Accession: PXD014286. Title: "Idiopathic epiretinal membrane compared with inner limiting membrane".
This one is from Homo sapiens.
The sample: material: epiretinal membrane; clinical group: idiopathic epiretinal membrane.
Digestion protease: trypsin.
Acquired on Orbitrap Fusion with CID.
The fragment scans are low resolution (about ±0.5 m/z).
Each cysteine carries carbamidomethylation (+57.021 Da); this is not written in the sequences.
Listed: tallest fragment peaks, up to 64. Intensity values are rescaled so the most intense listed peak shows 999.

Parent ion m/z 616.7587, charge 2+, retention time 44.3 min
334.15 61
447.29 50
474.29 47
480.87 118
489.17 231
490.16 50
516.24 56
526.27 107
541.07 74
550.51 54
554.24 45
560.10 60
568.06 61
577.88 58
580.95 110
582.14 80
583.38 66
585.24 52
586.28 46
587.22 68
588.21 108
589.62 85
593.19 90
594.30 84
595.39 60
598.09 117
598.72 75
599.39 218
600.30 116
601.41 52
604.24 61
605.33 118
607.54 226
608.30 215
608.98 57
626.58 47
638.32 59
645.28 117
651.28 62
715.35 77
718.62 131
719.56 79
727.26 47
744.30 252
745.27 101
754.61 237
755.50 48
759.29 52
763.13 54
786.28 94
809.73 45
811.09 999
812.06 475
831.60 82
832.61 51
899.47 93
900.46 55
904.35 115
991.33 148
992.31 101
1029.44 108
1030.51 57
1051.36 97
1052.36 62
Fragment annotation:
489.17 y3
588.21 y4
516.24 b4
645.28 b5
744.30 b6
904.35 b7
1051.36 b8
727.26 b6-NH3
607.54 parent-H2O(2+)
490.16 y3 iso1
745.27 b6 iso1
1052.36 b8 iso1
Best candidate: QCLNEVCFY
Posterior probability: 98%
Competing matches: -
Calculated mass: 1231.5002 Da; Explained intensity: 21%; Bonds covered: 5 of 8; Taxon: Homo sapiens; Specificity: one end was not made by the enzyme